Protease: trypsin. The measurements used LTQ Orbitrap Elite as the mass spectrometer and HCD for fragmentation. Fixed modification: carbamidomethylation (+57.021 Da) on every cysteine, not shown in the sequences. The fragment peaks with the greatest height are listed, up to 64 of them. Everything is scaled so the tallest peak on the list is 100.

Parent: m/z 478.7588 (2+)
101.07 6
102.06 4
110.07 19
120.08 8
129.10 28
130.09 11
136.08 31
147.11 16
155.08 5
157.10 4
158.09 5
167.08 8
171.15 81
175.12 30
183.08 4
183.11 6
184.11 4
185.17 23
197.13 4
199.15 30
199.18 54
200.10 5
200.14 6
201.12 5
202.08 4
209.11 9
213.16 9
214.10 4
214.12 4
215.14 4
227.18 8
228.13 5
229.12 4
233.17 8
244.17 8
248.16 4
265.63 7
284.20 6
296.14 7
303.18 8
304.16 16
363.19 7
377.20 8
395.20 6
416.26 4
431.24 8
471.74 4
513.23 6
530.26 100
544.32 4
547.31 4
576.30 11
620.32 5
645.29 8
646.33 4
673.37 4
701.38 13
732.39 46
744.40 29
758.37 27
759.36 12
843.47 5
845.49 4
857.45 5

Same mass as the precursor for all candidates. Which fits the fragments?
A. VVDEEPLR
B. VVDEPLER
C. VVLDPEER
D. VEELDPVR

Best fit: C
b and y ions matched to peaks: 4 for A, 5 for B, 8 for C and 3 for D.

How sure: 0.99
Peaks accounted for:
imm E 102.06
y1-NH3 158.09
a2 171.15
y1 175.12
b2 199.15
y4++ 265.63
y2 304.16
y4-NH3 513.23
y4 530.26
y5 645.29
y6 758.37
y7 857.45